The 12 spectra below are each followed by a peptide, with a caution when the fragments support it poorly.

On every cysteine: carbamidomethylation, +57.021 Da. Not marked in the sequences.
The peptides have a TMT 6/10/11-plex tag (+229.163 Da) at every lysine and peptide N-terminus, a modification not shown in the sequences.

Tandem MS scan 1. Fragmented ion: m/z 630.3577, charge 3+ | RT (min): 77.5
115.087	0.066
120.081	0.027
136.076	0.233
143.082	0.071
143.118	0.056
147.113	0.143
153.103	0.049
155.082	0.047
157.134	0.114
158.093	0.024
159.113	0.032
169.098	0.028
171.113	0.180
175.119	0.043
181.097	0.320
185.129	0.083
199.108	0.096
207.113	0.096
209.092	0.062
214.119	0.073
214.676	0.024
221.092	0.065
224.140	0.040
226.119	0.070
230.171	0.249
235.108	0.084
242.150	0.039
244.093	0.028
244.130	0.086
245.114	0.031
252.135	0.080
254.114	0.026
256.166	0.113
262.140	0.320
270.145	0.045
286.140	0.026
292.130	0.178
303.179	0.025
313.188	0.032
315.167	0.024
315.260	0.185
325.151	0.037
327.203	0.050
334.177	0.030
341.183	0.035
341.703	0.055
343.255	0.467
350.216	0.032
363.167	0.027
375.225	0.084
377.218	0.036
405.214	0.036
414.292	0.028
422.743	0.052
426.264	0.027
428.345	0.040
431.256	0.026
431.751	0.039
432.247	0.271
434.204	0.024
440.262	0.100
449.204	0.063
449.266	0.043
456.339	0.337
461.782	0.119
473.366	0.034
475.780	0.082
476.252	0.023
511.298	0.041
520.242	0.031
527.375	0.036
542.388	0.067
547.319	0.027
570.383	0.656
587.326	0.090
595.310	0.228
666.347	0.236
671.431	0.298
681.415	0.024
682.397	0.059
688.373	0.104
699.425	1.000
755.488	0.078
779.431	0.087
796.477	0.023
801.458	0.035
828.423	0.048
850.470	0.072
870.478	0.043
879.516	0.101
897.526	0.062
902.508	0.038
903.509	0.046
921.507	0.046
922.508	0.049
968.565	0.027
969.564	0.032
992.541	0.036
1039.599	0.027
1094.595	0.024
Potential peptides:
1. EIDTISVSSALQIAGR, 0.90
Calculated mass: 1888.0468 Da
Annotated peaks: y1 = 175.119, y3 = 303.179, y9 = 902.508, b3 = 587.326, b4 = 688.373, b5 = 801.458, y1-NH3 = 158.093, b6-H2O = 870.478, whole tag = 230.171

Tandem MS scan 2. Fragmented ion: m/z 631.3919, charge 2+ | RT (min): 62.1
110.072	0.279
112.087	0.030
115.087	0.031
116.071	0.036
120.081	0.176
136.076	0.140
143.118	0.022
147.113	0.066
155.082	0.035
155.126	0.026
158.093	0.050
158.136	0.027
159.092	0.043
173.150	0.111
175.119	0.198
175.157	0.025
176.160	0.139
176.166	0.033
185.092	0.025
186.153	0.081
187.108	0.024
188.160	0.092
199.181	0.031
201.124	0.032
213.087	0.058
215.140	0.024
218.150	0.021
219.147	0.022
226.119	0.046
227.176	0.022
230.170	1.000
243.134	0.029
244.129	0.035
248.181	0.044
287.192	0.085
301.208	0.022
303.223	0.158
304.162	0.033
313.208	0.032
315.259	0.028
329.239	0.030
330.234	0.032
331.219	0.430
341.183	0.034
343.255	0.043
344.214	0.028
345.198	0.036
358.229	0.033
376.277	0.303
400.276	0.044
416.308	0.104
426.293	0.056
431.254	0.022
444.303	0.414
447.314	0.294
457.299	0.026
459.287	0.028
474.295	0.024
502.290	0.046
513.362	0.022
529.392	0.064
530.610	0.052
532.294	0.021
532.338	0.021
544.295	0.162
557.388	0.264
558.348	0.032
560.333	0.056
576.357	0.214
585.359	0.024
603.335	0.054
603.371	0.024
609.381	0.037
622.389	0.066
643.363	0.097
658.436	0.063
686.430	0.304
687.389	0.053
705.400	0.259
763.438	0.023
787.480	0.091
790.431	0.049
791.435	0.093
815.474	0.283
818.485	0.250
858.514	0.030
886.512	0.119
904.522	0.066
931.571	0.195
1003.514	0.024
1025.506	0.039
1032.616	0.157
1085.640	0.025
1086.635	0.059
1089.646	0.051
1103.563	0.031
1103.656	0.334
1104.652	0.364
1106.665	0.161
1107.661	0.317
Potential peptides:
1. TLLEEAK, 0.99
Calculated mass: 1260.7695 Da
Annotated peaks: y1 = 376.277, y2 = 447.314, y3 = 576.357, y4 = 705.400, y5 = 818.485, y6 = 931.571, b1 = 331.219, b2 = 444.303, b3 = 557.388, b4 = 686.430, b5 = 815.474, b6 = 886.512, y3-H2O = 558.348, y4-H2O = 687.389, b2-H2O = 426.293, a1 = 303.223, a2 = 416.308, a3 = 529.392, a4 = 658.436, a5 = 787.480, a6 = 858.514, p-H2O++ = 622.389, whole tag = 230.170

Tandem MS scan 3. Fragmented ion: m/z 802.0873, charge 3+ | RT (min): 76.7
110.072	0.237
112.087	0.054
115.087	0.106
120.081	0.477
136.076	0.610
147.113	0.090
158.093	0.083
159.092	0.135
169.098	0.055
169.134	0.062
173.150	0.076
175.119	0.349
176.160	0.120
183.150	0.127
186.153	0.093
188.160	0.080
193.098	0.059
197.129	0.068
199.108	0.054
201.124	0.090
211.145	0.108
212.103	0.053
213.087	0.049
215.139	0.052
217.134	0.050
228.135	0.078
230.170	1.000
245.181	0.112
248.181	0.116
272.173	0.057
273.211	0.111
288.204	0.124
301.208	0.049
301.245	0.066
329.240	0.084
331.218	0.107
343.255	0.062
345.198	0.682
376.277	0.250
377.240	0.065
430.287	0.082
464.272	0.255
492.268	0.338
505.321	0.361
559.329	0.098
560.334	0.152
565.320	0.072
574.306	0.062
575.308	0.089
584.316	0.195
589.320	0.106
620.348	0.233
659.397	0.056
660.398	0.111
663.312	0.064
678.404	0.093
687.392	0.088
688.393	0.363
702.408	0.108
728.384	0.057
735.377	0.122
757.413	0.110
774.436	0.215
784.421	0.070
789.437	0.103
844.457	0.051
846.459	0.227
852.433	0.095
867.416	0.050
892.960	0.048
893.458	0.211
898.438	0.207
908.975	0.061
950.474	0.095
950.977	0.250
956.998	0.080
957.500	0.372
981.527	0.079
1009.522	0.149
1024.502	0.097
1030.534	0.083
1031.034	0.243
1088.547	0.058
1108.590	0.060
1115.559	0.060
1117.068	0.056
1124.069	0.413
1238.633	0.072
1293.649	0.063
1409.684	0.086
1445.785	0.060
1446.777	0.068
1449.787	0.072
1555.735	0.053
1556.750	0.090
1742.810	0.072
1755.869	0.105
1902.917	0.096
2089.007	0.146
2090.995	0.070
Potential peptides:
1. DFPLSGYVELRYDDEK, 0.99
Calculated mass: 2403.2364 Da
Annotated peaks: y1 = 376.277, y2 = 505.321, y3 = 620.348, y4 = 735.377, y5 = 898.438, y7++ = 584.316, y14++ = 956.998, y15++ = 1030.534, b1 = 345.198, b2 = 492.268, b3 = 589.320, b4 = 702.408, b5 = 789.437, b6 = 846.459, b7 = 1009.522, b8 = 1108.590, b13++ = 892.960, b14++ = 950.474, y7-H2O++ = 575.308, a2 = 464.272, a7 = 981.527, immonium R-NH3 = 112.087, immonium F = 120.081, immonium Y = 136.076, whole tag = 230.170

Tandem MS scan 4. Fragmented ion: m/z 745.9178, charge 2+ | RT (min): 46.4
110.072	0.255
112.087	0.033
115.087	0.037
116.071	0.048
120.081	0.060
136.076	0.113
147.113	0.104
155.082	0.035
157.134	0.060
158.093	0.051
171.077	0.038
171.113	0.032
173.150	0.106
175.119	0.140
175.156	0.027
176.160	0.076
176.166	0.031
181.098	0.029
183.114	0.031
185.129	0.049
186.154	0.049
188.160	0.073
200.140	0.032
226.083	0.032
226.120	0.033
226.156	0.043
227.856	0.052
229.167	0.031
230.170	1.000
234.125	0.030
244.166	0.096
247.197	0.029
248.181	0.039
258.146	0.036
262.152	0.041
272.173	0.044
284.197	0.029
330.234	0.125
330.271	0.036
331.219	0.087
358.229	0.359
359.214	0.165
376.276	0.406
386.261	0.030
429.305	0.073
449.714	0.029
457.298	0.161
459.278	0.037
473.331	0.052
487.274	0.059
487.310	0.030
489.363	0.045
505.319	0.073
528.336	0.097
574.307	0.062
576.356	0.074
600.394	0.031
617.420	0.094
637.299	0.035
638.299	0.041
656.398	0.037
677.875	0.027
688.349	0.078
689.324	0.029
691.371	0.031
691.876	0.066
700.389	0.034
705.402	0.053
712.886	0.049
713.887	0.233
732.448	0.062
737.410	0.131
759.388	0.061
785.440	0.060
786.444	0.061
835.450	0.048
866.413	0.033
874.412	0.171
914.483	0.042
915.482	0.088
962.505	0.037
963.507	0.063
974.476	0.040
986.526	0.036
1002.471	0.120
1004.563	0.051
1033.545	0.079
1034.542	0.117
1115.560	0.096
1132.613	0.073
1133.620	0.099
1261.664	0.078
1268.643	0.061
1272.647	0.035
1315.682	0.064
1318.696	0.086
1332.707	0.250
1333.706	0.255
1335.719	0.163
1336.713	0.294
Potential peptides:
1. EQSNADQIK, 0.99
Calculated mass: 1489.8142 Da
Annotated peaks: y1 = 376.276, y2 = 489.363, y3 = 617.420, y4 = 732.448, y7 = 1004.563, y8 = 1132.613, b1 = 359.214, b2 = 487.274, b3 = 574.307, b4 = 688.349, b5 = 759.388, b6 = 874.412, b7 = 1002.471, b8 = 1115.560, y3-NH3 = 600.394, a1 = 331.219, a2 = 459.278, a7 = 974.476, p-NH3++ = 737.410, whole tag = 230.170, y8 13C = 1133.620

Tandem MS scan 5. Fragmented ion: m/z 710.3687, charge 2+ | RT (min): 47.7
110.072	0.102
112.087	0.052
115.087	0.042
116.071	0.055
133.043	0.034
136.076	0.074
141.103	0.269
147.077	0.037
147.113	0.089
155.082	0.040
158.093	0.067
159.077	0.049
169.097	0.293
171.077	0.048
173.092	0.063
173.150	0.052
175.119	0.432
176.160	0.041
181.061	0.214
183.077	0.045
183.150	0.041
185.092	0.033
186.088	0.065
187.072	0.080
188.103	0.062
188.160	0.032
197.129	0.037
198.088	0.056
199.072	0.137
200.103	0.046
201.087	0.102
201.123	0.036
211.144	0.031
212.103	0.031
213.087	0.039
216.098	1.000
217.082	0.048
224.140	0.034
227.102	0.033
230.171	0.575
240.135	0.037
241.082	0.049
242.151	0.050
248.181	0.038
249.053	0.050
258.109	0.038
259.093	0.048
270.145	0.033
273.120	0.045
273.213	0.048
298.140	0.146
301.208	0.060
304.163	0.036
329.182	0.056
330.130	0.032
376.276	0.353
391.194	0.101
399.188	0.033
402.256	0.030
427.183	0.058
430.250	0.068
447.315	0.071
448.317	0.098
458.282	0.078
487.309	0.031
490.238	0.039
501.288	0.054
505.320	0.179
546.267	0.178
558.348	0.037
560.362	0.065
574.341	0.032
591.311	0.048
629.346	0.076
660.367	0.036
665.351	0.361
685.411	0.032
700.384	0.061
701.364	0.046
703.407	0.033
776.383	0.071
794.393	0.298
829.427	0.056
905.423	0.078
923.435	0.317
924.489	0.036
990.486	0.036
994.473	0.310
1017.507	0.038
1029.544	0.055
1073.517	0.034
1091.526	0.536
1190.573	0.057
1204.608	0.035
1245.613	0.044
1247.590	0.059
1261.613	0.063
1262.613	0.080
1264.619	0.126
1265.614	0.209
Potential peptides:
1. AEAQAETSIDR, 0.90
Calculated mass: 1418.7204 Da
Annotated peaks: y1 = 175.119, y5 = 591.311, y9 = 990.486, b1 = 301.208, b2 = 430.250, b3 = 501.288, b4 = 629.346, b5 = 700.384, b6 = 829.427, b8 = 1017.507, b10 = 1245.613, y1-NH3 = 158.093, y2-NH3 = 273.120, a1 = 273.213, a2 = 402.256, p-H2O++ = 701.364, immonium R-NH3 = 112.087, whole tag = 230.171

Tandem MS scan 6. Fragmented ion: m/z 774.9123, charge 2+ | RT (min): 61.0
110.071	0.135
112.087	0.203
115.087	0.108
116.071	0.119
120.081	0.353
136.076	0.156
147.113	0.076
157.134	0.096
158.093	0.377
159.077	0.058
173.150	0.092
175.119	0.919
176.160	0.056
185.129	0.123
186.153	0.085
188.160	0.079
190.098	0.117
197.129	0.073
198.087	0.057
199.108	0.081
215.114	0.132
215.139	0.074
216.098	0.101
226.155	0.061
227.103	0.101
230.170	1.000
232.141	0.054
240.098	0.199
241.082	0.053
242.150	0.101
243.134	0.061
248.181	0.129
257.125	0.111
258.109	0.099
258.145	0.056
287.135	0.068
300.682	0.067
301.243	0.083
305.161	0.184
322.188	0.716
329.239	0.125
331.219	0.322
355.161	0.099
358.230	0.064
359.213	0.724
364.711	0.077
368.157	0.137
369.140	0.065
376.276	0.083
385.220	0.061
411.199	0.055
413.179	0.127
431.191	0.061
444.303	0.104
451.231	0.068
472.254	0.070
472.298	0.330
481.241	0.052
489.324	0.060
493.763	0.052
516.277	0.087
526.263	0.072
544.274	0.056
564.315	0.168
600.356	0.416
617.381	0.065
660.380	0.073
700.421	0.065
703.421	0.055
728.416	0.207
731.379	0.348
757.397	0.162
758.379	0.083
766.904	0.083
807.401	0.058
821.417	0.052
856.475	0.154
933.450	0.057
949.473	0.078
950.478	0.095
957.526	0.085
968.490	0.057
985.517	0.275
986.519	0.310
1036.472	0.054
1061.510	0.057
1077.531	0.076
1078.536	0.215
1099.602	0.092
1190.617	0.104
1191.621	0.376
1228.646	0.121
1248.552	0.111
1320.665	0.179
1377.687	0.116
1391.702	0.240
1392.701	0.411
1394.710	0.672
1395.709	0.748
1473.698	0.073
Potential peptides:
1. EIQQQEIEFR, 0.99
Calculated mass: 1547.8147 Da
Annotated peaks: y1 = 175.119, y2 = 322.188, y3 = 451.231, y4 = 564.315, y6 = 821.417, y7 = 949.473, y8 = 1077.531, y9 = 1190.617, b1 = 359.213, b2 = 472.298, b3 = 600.356, b4 = 728.416, b5 = 856.475, b6 = 985.517, y1-NH3 = 158.093, y2-NH3 = 305.161, b6-NH3 = 968.490, a1 = 331.219, a2 = 444.303, a4 = 700.421, a6 = 957.526, immonium R-NH3 = 112.087, immonium F = 120.081, whole tag = 230.170, b6 13C = 986.519

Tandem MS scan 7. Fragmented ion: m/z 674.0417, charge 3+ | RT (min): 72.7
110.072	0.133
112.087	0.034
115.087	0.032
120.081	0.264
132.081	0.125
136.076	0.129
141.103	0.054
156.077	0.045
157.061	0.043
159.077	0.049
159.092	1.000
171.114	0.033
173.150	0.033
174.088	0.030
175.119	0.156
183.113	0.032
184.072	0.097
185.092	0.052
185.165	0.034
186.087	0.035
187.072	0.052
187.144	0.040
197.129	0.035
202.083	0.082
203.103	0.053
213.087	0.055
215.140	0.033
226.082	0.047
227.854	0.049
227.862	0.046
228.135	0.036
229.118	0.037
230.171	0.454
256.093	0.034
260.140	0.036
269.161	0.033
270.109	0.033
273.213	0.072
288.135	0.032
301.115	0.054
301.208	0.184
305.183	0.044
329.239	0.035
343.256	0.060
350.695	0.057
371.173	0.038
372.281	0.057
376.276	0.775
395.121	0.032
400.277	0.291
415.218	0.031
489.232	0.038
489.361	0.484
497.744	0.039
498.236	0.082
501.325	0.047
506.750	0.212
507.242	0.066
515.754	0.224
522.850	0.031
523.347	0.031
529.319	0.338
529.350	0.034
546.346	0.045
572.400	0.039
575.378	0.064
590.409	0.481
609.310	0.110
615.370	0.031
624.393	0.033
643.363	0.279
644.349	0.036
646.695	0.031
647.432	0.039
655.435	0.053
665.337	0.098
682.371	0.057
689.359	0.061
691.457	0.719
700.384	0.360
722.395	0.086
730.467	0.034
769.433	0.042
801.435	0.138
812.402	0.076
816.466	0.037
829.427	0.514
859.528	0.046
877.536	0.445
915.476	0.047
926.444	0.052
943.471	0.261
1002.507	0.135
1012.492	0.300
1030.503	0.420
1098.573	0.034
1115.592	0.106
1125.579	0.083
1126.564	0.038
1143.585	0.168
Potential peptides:
1. AVENGENSLWTTLK, 0.99
Calculated mass: 2019.1043 Da
Annotated peaks: y1 = 376.276, y2 = 489.361, y3 = 590.409, y4 = 691.457, y5 = 877.536, b1 = 301.208, b2 = 400.277, b3 = 529.319, b4 = 643.363, b5 = 700.384, b6 = 829.427, b7 = 943.471, b8 = 1030.503, b9 = 1143.585, y3-H2O = 572.400, y5-H2O = 859.528, b5-H2O = 682.371, b6-NH3 = 812.402, b7-NH3 = 926.444, b8-H2O = 1012.492, b9-H2O = 1125.579, b9-NH3 = 1126.564, a1 = 273.213, a2 = 372.281, a3 = 501.325, a4 = 615.370, a6 = 801.435, a7 = 915.476, a8 = 1002.507, a9 = 1115.592, int GE-CO = 159.077, int NS-CO = 174.088, int NS-H2O = 184.072, int TT-H2O = 185.092, int GE = 187.072, int TL-CO = 187.144, int TL-H2O = 197.129, int NS = 202.083, int TT = 203.103, int TL = 215.140, int VE = 229.118, int WT-CO = 260.140, int WT = 288.135, int ENG = 301.115, immonium W = 159.092, whole tag = 230.171

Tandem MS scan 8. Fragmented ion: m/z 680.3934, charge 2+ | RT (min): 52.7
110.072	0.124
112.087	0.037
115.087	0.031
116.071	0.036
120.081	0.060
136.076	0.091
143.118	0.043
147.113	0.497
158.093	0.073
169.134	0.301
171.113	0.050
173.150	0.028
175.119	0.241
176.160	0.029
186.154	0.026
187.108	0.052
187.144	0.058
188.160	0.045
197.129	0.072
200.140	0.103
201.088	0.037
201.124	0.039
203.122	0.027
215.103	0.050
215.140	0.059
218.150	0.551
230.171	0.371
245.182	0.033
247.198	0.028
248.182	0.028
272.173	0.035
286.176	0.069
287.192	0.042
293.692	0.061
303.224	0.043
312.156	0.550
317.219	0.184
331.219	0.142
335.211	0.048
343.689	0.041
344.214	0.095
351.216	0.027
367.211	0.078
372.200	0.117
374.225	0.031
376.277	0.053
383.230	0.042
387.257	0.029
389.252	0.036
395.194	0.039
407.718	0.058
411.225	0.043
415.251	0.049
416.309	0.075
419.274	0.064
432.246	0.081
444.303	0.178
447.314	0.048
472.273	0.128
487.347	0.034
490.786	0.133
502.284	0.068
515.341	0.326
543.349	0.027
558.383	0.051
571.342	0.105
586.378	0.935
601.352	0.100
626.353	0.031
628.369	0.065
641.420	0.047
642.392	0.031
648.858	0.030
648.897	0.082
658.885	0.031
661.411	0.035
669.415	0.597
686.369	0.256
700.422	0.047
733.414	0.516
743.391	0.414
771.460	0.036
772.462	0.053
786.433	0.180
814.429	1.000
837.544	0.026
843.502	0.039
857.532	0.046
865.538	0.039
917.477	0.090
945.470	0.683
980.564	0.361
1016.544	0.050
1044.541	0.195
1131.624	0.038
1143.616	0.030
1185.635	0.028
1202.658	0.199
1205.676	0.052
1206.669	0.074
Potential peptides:
1. GSQVVAAETIR, 0.90
Calculated mass: 1358.7721 Da
Annotated peaks: y1 = 175.119, y3 = 389.252, b1 = 287.192, b2 = 374.225, b3 = 502.284, b4 = 601.352, b5 = 700.422, b6 = 771.460, y1-NH3 = 158.093, immonium R-NH3 = 112.087, whole tag = 230.171

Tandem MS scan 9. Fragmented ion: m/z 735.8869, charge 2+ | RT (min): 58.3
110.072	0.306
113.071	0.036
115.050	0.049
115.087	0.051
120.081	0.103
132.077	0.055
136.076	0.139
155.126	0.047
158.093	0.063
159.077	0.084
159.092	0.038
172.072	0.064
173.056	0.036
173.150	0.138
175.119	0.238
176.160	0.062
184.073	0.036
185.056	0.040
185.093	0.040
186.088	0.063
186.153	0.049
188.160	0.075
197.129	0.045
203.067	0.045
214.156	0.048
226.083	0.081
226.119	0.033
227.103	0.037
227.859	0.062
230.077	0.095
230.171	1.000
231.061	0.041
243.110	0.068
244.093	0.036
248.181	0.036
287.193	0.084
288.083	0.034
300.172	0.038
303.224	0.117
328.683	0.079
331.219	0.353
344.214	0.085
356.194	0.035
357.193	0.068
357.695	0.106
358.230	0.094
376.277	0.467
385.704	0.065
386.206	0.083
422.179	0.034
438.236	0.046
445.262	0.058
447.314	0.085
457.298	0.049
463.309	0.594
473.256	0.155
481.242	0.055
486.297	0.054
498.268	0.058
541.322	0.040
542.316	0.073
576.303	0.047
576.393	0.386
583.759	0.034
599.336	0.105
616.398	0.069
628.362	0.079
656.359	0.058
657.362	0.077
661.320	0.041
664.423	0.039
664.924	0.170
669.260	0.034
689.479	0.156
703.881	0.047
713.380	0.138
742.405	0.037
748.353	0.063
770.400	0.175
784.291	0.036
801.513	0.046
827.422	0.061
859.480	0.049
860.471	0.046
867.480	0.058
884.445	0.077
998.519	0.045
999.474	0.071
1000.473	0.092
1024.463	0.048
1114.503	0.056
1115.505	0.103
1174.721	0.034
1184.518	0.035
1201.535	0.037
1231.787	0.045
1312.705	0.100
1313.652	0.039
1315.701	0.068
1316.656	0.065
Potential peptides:
1. NEMGSFEAK, 0.90
Calculated mass: 1469.7590 Da
Annotated peaks: y1 = 376.277, y2 = 447.314, y6 = 867.480, y7 = 998.519, b1 = 344.214, b2 = 473.256, b4 = 661.320, b5 = 748.353, b7 = 1024.463, a2 = 445.262, a3 = 576.303, immonium F = 120.081, whole tag = 230.171

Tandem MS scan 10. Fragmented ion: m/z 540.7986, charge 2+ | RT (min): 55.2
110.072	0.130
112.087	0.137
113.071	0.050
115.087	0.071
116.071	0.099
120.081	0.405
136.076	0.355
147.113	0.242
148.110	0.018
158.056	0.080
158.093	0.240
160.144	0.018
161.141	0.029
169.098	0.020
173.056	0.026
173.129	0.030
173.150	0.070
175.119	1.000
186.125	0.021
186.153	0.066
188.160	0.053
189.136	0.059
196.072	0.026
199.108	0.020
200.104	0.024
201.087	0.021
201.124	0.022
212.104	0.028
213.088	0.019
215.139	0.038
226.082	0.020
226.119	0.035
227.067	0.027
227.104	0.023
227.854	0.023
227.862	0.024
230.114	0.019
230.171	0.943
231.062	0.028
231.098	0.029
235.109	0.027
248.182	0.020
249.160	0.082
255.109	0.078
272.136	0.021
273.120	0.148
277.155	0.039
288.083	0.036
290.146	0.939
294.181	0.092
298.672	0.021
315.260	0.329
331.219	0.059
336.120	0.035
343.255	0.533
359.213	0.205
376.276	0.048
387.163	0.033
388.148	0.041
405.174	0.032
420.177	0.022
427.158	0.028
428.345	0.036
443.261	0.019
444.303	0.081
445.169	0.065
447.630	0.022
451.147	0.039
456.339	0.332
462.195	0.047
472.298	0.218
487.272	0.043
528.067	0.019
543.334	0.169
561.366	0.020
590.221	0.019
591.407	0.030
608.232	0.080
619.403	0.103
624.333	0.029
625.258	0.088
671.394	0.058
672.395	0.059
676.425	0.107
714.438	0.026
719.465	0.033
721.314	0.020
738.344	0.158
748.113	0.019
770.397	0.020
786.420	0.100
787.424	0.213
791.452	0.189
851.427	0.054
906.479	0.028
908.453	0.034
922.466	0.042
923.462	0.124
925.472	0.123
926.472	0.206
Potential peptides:
1. IIYGDDR, 0.99
Calculated mass: 1079.5814 Da
Annotated peaks: y1 = 175.119, y2 = 290.146, y3 = 405.174, y4 = 462.195, y5 = 625.258, y6 = 738.344, b1 = 343.255, b2 = 456.339, b3 = 619.403, b4 = 676.425, b5 = 791.452, b6 = 906.479, y1-NH3 = 158.093, y2-H2O = 272.136, y2-NH3 = 273.120, y3-H2O = 387.163, y3-NH3 = 388.148, y4-NH3 = 445.169, y5-NH3 = 608.232, y6-NH3 = 721.314, a1 = 315.260, a2 = 428.345, a3 = 591.407, int GD = 173.056, int DD = 231.062, int IY-CO = 249.160, int IY = 277.155, int GDD = 288.083, int YGD = 336.120, int YGDD = 451.147, immonium R-NH3 = 112.087, immonium Y = 136.076, whole tag = 230.171

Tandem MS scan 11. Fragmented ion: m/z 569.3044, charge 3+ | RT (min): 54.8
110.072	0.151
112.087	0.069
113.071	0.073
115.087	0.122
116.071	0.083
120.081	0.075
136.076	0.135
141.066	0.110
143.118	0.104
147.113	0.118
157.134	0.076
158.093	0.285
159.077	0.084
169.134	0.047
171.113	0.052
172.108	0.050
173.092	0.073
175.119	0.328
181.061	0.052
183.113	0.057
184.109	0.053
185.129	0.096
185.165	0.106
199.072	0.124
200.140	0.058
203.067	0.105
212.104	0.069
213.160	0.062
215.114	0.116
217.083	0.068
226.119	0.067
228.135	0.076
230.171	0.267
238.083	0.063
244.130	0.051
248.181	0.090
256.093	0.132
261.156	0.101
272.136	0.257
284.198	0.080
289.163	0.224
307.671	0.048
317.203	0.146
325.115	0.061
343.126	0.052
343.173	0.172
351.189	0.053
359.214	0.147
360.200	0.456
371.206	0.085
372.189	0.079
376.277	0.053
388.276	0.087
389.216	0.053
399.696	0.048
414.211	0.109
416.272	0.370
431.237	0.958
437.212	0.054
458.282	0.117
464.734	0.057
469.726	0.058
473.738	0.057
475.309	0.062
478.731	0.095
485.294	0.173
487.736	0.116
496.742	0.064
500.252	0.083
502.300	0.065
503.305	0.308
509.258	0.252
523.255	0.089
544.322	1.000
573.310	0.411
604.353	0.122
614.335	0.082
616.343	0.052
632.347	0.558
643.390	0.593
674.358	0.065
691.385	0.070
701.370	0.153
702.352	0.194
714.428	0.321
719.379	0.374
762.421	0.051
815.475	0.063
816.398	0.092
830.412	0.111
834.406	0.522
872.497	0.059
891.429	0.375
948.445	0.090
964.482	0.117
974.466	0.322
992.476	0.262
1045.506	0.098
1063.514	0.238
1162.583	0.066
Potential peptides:
1. SVSESDGTAVIAAGGR, 0.99
Calculated mass: 1704.8845 Da
Annotated peaks: y1 = 175.119, y3 = 289.163, y4 = 360.200, y5 = 431.237, y6 = 544.322, y7 = 643.390, y8 = 714.428, y9 = 815.475, y10 = 872.497, b1 = 317.203, b2 = 416.272, b3 = 503.305, b4 = 632.347, b5 = 719.379, b6 = 834.406, b7 = 891.429, b8 = 992.476, b9 = 1063.514, b10 = 1162.583, y1-NH3 = 158.093, y2-NH3 = 215.114, y3-NH3 = 272.136, y4-NH3 = 343.173, y5-NH3 = 414.211, b3-H2O = 485.294, b4-H2O = 614.335, b5-H2O = 701.370, b6-H2O = 816.398, b8-H2O = 974.466, b9-H2O = 1045.506, a2 = 388.276, a3 = 475.309, a4 = 604.353, a5 = 691.385, a8 = 964.482, int GT-H2O = 141.066, int AV-CO = 143.118, int IA-CO = 157.134, int GT = 159.077, int AV = 171.113, int TA = 173.092, int IA = 185.129, int VI-CO = 185.165, int SE-H2O = 199.072, int SD = 203.067, int VI = 213.160, int SE = 217.083, int AVI = 284.198, immonium R-NH3 = 112.087, whole tag = 230.171

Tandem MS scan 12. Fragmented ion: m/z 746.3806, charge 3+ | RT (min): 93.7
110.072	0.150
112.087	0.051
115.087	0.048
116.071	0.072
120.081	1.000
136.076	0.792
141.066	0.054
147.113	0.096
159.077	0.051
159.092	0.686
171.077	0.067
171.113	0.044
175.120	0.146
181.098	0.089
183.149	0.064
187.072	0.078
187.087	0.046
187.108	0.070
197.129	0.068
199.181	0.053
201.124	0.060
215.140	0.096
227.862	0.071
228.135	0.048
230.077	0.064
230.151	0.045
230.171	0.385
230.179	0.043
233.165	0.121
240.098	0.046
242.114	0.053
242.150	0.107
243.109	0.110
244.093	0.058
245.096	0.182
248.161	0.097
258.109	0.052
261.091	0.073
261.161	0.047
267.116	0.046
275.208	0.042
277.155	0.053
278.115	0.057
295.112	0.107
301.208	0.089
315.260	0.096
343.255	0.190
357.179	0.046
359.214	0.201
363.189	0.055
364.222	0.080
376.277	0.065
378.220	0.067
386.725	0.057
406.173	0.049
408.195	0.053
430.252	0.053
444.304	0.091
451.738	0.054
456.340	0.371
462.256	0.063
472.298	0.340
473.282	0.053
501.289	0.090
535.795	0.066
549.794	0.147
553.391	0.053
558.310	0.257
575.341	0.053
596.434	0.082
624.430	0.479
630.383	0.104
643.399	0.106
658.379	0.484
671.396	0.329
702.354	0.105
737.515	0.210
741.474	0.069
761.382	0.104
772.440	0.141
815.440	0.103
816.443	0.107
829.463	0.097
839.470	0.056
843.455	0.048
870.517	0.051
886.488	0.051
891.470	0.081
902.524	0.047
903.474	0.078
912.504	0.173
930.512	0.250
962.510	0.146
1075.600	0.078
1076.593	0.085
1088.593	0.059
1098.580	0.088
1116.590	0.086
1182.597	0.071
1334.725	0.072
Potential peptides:
1. EIWPM[+15.9949]MELFLNDRINA, 0.65
2. EIWPMM[+15.9949]ELFLNDRINA, 0.35
Too few site-determining ions to place the modification firmly.
Annotated peaks for the leading candidate: y4 = 473.282, y6 = 702.354, y7 = 815.440, y8 = 962.510, y9 = 1075.600, b1 = 359.214, b2 = 472.298, b3 = 658.379, y2-NH3 = 187.072, a2 = 444.304, a3 = 630.383, immonium R-NH3 = 112.087, immonium F = 120.081, immonium W = 159.092, whole tag = 230.171, y7 13C = 816.443

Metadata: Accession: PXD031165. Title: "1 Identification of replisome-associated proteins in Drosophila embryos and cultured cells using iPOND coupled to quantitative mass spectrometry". Organism of origin: Drosophila melanogaster. EdU pulse (about 10 min) or thymidine chase (30 min), formaldehyde fixation, click biotinylation, streptavidin capture; trypsin digestion, TMT10plex labelling, MudPIT LC-MS/MS on Exploris 480 (embryos) or Q Exactive HF (S2 cells), Proteome Discoverer search results. Recorded for this sample: extract: iPOND streptavidin pull-down of EdU-labelled nascent chromatin; multiplexed conditions: EdU pulse and thymidine chase replicates. The digestion used trypsin. Acquired with HCD fragmentation.